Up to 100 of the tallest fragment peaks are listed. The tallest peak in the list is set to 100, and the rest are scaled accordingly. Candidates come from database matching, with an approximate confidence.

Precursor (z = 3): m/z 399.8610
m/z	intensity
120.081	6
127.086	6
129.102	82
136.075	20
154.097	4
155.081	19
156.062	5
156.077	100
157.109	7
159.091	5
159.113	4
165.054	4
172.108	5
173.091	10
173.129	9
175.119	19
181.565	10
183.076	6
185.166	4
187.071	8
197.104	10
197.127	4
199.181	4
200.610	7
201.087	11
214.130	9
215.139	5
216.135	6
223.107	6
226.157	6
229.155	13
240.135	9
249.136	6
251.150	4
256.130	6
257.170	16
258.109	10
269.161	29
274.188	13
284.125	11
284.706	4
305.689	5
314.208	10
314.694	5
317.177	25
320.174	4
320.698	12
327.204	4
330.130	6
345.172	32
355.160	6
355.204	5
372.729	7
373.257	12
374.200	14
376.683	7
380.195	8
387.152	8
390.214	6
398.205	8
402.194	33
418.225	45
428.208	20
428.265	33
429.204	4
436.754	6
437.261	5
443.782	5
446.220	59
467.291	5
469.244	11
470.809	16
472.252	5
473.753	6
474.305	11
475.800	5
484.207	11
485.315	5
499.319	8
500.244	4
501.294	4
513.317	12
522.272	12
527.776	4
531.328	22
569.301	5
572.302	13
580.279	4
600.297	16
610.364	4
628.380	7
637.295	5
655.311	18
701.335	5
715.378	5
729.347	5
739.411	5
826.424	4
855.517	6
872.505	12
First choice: RGMTPGEAEIH
Estimated probability: 0.99
Mods: none; Chemical formula: C49H80N16O17S; Error: +0.3 ppm; Protein: Band 4.1-like protein 1 (EPB41L1, Q9H4G0); Location: 262-272; Observed mass: 1196.561 Da
Interpreted peaks: 156.077 -> y1, 173.091 -> b3^2+, 197.104 -> b2-NH3, 214.130 -> b2, 251.150 -> y2-H2O, 256.130 -> internal TPG, 258.109 -> internal GEA, 269.161 -> y2, 284.125 -> internal PGE, 317.177 -> a3, 330.130 -> internal EAE, 345.172 -> b3, 355.160 -> internal PGEA, 376.683 -> y7^2+, 380.195 -> y3-H2O, 387.152 -> internal GEAE, 398.205 -> y3, 418.225 -> a4, 428.208 -> b4-H2O, 446.220 -> b4, 469.244 -> y4, 484.207 -> internal PGEAE, 572.302 -> a6, 580.279 -> y5-H2O, 600.297 -> b6, 637.295 -> y6-H2O, 655.311 -> y6, 729.347 -> b7

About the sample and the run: Species sampled: Homo sapiens. The proteins underwent chymotrypsin digestion. For these measurements the instrument was Orbitrap Eclipse and fragmentation was done by HCD.